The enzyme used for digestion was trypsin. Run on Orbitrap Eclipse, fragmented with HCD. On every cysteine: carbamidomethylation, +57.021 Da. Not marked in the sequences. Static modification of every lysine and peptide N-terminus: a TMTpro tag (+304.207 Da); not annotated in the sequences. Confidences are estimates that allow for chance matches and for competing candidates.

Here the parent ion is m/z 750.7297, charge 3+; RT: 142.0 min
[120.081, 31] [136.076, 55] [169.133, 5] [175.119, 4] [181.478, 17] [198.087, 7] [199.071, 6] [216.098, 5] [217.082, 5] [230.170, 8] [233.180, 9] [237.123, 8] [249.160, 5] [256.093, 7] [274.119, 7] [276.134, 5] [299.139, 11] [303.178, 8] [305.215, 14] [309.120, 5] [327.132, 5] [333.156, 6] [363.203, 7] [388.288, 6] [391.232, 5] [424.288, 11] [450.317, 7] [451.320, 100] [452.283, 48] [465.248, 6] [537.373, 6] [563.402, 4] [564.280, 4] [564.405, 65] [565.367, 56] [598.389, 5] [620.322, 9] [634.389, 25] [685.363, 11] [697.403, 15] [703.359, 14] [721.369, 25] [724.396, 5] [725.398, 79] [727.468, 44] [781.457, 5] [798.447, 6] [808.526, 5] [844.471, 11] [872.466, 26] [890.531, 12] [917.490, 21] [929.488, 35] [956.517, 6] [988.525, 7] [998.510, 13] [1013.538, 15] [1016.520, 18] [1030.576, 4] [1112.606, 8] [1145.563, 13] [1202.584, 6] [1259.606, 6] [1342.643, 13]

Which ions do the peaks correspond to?
451.320  y1 +K
564.405  y2 +I
727.468  y3 +Y
890.531  y4 +Y
452.283  b1 +F
565.367  b2 +L
725.398  b3 +C
872.466  b4 +F
929.488  b5 +G
1016.520  b6 +S
1145.563  b7 +E
1202.584  b8 +G
1259.606  b9 +G
998.510  b6-H2O
1342.643  b10-H2O
424.288  a1
537.373  a2
697.403  a3
844.471  a4
988.525  a6
198.087  internal GGT-H2O
199.071  internal SE-H2O
216.098  internal GGT
217.082  internal SE
299.139  internal YY-CO
327.132  internal YY
120.081  immonium F
136.076  immonium Y
305.215  tag ion

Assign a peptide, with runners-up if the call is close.
FLCFGSEGGTYYIK
Confidence in the match: confident, 99%
Also possible: n/a

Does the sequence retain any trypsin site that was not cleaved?
There are none.

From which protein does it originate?
RNA-binding protein RO60 (RO60, P10155, Homo sapiens), residues 36 to 49 (other genes whose proteins hold it: 1).